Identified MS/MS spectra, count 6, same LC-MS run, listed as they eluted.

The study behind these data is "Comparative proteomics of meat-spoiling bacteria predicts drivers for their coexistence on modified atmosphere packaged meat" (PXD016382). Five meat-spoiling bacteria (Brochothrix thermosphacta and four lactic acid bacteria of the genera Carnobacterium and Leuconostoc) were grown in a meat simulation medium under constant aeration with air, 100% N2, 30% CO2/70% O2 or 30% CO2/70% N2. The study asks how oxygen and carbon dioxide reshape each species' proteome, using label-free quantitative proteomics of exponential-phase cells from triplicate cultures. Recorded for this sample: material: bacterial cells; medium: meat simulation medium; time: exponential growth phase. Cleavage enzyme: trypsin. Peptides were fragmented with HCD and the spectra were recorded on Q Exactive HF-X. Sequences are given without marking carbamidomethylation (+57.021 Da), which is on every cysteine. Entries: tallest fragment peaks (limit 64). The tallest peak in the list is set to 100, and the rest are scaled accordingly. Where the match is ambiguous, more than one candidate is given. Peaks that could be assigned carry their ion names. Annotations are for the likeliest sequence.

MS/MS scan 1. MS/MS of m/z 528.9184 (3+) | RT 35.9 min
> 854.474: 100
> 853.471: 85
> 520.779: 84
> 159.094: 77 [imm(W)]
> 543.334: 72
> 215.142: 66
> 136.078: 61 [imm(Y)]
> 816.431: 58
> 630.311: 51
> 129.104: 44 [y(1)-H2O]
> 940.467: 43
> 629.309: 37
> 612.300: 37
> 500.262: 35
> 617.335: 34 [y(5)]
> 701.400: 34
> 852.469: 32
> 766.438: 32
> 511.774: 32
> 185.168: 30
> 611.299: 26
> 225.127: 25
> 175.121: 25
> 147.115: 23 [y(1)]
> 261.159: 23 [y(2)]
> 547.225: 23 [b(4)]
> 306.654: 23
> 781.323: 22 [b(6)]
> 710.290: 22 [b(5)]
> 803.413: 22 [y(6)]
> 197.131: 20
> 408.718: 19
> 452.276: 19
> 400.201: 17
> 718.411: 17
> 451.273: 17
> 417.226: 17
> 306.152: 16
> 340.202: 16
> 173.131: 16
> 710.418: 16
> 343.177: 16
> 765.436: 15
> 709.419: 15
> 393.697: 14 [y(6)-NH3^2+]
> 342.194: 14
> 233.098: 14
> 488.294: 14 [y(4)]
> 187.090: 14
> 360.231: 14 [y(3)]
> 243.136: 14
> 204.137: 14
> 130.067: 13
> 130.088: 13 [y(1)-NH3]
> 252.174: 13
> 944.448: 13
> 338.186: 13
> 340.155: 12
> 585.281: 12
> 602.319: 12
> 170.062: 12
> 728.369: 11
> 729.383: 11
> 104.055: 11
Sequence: KCEEYAWEQVNK with an M+1 precursor - 95%
Theoretical neutral mass: 1582.7086 Da
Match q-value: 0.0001

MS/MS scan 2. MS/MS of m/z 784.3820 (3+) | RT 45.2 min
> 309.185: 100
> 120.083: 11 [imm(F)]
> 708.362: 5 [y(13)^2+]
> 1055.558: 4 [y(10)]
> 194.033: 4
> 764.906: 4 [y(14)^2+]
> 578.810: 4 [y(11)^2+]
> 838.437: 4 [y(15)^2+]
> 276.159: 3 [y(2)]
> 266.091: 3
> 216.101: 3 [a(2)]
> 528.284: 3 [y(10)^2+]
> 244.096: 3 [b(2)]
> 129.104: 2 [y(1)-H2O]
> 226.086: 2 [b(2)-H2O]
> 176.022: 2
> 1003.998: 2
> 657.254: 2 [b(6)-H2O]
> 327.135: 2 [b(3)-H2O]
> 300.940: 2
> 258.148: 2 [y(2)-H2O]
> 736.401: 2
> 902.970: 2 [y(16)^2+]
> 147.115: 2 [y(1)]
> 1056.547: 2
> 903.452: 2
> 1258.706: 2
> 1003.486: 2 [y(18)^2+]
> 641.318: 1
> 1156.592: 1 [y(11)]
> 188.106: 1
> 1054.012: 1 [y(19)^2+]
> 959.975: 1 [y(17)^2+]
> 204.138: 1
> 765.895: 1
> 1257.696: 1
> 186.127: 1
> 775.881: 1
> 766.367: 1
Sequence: ENTSNEFLCVTPGIRPSGDEK with an M+1 precursor - 99%
Theoretical neutral mass: 2349.0907 Da
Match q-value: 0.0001

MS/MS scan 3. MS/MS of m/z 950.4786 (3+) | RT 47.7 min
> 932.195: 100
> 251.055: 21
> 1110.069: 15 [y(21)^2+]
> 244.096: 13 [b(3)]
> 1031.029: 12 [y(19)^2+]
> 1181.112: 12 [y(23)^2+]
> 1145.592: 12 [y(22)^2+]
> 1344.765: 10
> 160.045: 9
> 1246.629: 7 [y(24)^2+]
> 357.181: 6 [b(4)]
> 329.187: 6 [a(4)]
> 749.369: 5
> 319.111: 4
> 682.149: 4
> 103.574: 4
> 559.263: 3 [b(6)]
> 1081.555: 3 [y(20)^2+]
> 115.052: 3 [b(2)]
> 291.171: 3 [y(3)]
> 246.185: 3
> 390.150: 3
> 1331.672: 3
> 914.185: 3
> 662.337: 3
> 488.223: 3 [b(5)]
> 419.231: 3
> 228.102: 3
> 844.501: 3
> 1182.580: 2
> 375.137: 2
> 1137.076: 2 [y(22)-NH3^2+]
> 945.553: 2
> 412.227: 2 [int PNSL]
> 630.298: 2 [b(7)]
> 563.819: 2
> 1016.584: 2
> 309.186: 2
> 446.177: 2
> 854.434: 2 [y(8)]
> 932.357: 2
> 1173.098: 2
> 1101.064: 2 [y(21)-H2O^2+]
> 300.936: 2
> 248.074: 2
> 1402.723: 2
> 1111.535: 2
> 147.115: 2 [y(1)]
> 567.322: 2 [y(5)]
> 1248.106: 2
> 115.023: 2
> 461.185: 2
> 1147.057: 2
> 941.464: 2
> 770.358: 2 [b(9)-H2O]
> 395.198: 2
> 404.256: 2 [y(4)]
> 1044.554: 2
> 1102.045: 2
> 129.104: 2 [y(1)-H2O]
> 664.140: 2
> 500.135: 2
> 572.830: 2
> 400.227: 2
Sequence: GGEIMAAGTPAEVERNPNSLTGEYLSGK with an M+1 precursor - 90%
Theoretical neutral mass: 2847.3709 Da
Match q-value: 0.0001

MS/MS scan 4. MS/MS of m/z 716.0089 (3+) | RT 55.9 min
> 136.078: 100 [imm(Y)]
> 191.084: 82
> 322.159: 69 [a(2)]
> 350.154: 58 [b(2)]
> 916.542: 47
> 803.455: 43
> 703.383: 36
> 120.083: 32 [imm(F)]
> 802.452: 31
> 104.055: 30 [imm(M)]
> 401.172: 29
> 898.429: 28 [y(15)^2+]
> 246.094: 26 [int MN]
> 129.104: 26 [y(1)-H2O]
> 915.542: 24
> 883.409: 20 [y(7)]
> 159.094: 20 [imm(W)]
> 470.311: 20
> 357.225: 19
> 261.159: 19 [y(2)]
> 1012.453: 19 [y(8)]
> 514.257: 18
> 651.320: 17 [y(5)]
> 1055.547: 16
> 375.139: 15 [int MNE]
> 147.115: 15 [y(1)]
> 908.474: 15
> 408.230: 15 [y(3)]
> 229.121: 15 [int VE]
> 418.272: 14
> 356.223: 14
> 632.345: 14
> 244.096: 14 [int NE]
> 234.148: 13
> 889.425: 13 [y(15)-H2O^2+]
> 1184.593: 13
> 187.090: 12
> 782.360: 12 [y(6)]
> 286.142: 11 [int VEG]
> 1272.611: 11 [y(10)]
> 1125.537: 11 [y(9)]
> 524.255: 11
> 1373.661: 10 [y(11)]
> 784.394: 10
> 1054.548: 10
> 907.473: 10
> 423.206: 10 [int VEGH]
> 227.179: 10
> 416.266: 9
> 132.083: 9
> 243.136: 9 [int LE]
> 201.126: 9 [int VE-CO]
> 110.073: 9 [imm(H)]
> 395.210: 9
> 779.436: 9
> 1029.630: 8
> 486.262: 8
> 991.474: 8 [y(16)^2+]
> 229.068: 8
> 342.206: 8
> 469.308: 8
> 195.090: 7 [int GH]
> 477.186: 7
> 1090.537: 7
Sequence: YWVEGHTFLETMNEFNK with an M+1 precursor - 99%
Theoretical neutral mass: 2143.9673 Da
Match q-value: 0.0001

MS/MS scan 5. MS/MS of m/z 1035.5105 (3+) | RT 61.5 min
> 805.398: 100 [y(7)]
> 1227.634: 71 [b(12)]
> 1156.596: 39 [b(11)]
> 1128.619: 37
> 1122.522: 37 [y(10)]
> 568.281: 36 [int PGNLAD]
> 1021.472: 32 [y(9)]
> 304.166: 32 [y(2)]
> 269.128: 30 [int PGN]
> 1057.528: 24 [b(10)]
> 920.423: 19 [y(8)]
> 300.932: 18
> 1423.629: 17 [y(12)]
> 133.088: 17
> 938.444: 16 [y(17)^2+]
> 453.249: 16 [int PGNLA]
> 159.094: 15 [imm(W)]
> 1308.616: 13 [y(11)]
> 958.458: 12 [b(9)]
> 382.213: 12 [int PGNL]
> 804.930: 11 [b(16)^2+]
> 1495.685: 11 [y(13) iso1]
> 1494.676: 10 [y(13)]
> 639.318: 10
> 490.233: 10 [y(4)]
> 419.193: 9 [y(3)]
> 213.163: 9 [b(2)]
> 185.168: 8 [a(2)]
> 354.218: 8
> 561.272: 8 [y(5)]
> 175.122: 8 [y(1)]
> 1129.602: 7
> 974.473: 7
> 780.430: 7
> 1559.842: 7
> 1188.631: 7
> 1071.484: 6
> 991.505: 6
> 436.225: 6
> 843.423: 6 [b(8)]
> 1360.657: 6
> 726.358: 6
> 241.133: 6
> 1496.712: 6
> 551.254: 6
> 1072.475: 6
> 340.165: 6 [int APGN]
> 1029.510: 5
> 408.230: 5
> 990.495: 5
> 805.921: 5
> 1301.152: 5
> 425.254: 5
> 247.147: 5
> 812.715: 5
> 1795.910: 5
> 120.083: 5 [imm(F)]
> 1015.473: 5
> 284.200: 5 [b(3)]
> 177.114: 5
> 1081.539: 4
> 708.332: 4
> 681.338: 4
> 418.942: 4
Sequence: VLAFSGHMDVVAPGNLADWTTDPFAADER with an M+2 precursor - 99%
Theoretical neutral mass: 3101.4553 Da
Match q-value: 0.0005

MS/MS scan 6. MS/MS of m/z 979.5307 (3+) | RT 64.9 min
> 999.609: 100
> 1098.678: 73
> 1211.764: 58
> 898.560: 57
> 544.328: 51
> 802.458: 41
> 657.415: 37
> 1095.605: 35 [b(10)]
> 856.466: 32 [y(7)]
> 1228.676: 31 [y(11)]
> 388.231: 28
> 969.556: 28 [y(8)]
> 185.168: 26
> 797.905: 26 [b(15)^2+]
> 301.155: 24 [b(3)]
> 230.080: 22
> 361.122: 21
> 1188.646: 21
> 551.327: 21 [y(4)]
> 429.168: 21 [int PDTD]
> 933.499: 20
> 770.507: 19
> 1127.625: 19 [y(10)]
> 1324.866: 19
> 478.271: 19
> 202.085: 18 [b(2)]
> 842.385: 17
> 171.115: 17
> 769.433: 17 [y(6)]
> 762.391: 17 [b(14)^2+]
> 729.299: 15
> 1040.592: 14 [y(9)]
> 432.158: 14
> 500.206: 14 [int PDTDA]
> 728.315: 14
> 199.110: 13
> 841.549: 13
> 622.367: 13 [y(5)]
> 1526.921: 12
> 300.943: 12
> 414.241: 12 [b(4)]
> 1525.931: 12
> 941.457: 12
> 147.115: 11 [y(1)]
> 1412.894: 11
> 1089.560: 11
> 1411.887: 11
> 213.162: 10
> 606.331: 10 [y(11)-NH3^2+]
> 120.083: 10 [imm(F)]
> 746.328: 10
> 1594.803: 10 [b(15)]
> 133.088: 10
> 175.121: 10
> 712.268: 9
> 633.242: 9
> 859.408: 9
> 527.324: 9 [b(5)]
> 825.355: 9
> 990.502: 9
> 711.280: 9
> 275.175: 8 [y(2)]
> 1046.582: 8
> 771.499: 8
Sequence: SNVLIFGHLNPDTDAITSAISFAYLQK with an M+1 precursor - 99%
Theoretical neutral mass: 2934.5127 Da
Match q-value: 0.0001